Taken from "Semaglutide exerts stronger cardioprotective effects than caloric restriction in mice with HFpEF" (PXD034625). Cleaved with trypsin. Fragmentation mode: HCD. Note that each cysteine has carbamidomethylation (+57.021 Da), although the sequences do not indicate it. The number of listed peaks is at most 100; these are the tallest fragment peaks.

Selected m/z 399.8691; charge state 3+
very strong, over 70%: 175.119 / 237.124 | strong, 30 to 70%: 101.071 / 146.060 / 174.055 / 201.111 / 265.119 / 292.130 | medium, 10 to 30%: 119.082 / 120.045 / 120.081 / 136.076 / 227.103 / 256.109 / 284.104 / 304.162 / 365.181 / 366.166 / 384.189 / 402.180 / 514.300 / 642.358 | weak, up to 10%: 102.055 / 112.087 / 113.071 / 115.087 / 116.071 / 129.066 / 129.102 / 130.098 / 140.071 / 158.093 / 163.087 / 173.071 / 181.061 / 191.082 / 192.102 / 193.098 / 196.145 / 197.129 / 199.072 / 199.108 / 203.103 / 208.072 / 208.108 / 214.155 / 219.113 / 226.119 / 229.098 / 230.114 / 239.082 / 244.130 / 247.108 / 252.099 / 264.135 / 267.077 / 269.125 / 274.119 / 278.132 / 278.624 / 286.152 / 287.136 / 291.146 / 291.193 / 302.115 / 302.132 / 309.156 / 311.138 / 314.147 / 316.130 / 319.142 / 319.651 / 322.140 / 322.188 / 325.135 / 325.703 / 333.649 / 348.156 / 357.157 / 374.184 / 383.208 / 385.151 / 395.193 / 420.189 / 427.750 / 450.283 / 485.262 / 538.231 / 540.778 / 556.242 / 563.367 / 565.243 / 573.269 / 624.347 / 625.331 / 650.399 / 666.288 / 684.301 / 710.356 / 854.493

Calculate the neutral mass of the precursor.
The expression (m/z − 1.00728) × 3 evaluates to 1196.585 Da.

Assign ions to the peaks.
175.119 y1 +R, 304.162 y2 +E, 201.111 y3++ +P, 514.300 y4 +I, 642.358 y5 +Q, 265.119 b2 +TY, 366.166 b3 +T, 556.242 b4 +W[+3.9949], 684.301 b5 +Q, 158.093 y1-NH3, 286.152 y2-H2O, 287.136 y2-NH3, 383.208 y3-H2O, 384.189 y3-NH3, 624.347 y5-H2O, 625.331 y5-NH3, 247.108 b2-H2O, 348.156 b3-H2O, 538.231 b4-H2O, 666.288 b5-H2O, 237.124 a2, 199.108 PE-CO internal, 227.103 PE internal, 264.135 TW[+3.9949]-CO internal, 274.119 TW[+3.9949]-H2O internal, 291.146 W[+3.9949]Q-CO internal, 292.130 TW[+3.9949] internal, 319.142 W[+3.9949]Q internal, 402.180 TW[+3.9949]Q-H2O internal, 420.189 TW[+3.9949]Q internal, 101.071 immonium Q, 102.055 immonium E, 112.087 immonium R-NH3, 136.076 immonium Y

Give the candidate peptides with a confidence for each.
TYTW[+3.9949]QIPER
Estimated confidence: probable

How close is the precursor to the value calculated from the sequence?
Error in ppm: +2.4 (calculated m/z 399.8681).